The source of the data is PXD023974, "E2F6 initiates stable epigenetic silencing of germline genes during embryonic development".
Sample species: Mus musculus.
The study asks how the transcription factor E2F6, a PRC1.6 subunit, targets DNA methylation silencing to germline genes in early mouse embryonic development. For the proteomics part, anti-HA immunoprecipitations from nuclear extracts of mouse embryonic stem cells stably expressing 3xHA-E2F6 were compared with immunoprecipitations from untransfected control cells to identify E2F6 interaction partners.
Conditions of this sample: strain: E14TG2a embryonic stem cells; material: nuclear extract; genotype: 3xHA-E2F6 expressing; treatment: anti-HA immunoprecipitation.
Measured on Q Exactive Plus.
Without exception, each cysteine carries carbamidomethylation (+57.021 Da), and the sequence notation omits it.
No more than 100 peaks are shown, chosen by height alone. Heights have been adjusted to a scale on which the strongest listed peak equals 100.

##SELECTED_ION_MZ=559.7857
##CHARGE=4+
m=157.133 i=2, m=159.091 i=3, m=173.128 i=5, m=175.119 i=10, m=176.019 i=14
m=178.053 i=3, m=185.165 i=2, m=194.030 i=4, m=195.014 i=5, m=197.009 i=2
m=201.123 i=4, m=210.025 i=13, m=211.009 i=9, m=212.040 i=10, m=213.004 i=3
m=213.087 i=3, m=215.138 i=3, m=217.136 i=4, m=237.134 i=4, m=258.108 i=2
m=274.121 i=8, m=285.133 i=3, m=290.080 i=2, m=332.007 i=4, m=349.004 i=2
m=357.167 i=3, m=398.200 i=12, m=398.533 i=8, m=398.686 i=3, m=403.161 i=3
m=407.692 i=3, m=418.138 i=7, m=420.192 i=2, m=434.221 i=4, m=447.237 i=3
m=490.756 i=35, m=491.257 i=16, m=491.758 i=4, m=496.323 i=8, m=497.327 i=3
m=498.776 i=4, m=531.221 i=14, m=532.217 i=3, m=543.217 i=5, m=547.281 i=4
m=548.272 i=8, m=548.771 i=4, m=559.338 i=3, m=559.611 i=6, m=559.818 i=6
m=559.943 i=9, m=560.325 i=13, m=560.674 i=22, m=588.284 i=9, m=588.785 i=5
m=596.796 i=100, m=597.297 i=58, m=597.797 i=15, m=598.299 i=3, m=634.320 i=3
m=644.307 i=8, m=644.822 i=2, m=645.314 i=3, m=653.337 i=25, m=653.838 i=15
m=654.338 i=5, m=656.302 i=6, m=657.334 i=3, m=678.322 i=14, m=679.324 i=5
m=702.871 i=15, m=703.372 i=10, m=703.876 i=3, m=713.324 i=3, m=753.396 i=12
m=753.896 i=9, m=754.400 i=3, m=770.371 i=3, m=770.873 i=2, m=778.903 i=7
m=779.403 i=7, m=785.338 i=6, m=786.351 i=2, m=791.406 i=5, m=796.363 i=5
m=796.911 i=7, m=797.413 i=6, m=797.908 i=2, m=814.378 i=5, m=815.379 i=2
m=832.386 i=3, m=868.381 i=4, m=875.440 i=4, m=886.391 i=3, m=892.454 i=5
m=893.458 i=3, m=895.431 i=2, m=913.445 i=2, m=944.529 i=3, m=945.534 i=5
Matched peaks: 175.12 is y1 | 447.24 is y6++ | 490.76 is y7++ | 548.27 is y8++ | 596.80 is y9++ | 398.20 is y9+++ | 653.34 is y10++ | 702.87 is y11++ | 753.40 is y12++ | 796.91 is y13++ | 274.12 is b2 | 403.16 is b3 | 531.22 is b4 | 644.31 is b5 | 832.39 is b7 | 588.28 is y9-NH3++ | 644.82 is y10-NH3++ | 713.32 is b6-H2O | 814.38 is b7-H2O | 913.45 is b8-H2O | 173.13 is internal LS-CO | 201.12 is internal LS | 213.09 is internal PD | 237.13 is internal HV | 258.11 is internal EQ | 290.08 is internal CE | 418.14 is internal CEQ | 398.53 is y9+++ isotope | 491.26 is y7++ isotope | 491.76 is y7++ 2nd isotope | 532.22 is b4 isotope | 548.77 is y8++ isotope | 588.79 is y9-NH3++ isotope | 597.30 is y9++ isotope | 597.80 is y9++ 2nd isotope | 598.30 is y9++ 3rd isotope | 645.31 is y10-NH3++ isotope | 653.84 is y10++ isotope | 654.34 is y10++ 2nd isotope | 703.37 is y11++ isotope | 703.88 is y11++ 2nd isotope | 753.90 is y12++ isotope | 754.40 is y12++ 2nd isotope | 797.41 is y13++ isotope | 797.91 is y13++ 2nd isotope | 815.38 is b7-H2O isotope
Likeliest peptide: LCEQLSTVIPDSHVYYRR 0.99
Modifications: only the fixed ones | Chemical formula: C98H154N28O30S | Cleavages seen: 12 of 17 | Protein's organism: Mus musculus | Neutral mass: 2235.114 Da | Order taken from the database: L1-C2, H13-R17